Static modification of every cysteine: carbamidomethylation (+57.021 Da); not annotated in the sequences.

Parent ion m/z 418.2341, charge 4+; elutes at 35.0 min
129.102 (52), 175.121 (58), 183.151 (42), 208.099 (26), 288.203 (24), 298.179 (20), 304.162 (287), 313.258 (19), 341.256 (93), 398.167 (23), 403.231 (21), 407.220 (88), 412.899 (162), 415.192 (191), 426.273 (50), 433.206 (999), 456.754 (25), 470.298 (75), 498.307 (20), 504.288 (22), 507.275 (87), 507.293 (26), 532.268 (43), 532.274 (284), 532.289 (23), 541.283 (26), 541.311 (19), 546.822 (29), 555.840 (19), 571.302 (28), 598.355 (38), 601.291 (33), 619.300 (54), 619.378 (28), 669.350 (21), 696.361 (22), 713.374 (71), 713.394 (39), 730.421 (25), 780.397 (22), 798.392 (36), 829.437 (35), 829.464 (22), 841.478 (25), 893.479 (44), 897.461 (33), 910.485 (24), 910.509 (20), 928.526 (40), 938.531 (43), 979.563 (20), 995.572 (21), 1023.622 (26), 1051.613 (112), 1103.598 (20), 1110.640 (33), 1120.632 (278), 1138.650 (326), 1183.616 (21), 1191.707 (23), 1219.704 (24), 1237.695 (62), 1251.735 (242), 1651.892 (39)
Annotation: y1 (175.121) | y2 (304.162) | y3 (433.206) | y4 (532.274) | y5 (619.300) | y7 (829.437) | b3 (341.256) | b4 (470.298) | b5 (598.355) | b6 (713.374) | b7 (841.478) | b8 (938.531) | b9 (1051.613) | b10 (1138.650) | y3-H2O (415.192) | y3-H2O++ (208.099) | y5-H2O (601.291) | b6-NH3 (696.361) | b10-H2O (1120.632) | b11-H2O (1219.704) | a3 (313.258) | a9 (1023.622) | int(PLS) (298.179) | int(KPLS) (426.273)
Rank 1: KIVEQDKPLSVEER
How sure: near certain
Runners-up: none
Mods: none; Theoretical neutral mass: 1668.9046 Da; Matched intensity: 66%; Cleavages seen: 11 of 13; Organism: Fasciola hepatica; Neutral mass: 1668.907 Da; Order not shown by the fragments: K1-V3

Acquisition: Species: Fasciola hepatica. Recorded for this sample: material: extracellular vesicles from excretory-secretory products; time: adult stage, 5 h culture; extract: gravity flow dialysis isolation. Proteolytic enzyme: trypsin.